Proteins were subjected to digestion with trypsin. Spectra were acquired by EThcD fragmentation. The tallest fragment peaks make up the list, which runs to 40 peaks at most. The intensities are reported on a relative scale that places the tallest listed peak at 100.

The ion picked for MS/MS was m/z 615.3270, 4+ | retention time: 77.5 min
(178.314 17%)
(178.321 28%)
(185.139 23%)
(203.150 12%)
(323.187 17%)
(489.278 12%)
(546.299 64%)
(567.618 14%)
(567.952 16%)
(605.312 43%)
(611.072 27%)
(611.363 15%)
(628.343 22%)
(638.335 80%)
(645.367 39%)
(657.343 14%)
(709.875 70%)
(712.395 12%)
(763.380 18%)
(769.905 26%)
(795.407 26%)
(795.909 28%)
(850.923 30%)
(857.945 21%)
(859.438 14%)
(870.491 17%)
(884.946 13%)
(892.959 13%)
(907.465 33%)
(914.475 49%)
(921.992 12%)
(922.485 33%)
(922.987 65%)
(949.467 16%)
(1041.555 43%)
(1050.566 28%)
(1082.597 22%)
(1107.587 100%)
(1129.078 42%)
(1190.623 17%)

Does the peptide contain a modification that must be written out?
No.

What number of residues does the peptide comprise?
22 residues long.

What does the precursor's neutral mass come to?
2457.279 Da, found by subtracting 1.00728 from the m/z and multiplying the difference by 4.

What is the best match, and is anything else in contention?
1. GKLFVEHGQEIYNGQIVGLNSR (0.99)

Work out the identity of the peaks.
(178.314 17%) [n/a]
(178.321 28%) [n/a]
(185.139 23%) [n/a]
(203.150 12%) [c2]
(323.187 17%) [y6++]
(489.278 12%) [y4]
(546.299 64%) [y5]
(567.618 14%) [b15+++]
(567.952 16%) [b15+++ isotope]
(605.312 43%) [b16+++]
(611.072 27%) [precursor-NH3++++]
(611.363 15%) [n/a]
(628.343 22%) [c11++]
(638.335 80%) [b17+++]
(645.367 39%) [y6]
(657.343 14%) [b18+++]
(709.875 70%) [c12++]
(712.395 12%) [n/a]
(763.380 18%) [n/a]
(769.905 26%) [n/a]
(795.407 26%) [c14++]
(795.909 28%) [y14++]
(850.923 30%) [b15++]
(857.945 21%) [n/a]
(859.438 14%) [c15++]
(870.491 17%) [z8]
(884.946 13%) [z16++]
(892.959 13%) [y16++]
(907.465 33%) [b16++]
(914.475 49%) [n/a]
(921.992 12%) [n/a]
(922.485 33%) [n/a]
(922.987 65%) [n/a]
(949.467 16%) [z17++]
(1041.555 43%) [z10]
(1050.566 28%) [c19++]
(1082.597 22%) [n/a]
(1107.587 100%) [c20++]
(1129.078 42%) [z20++]
(1190.623 17%) [n/a]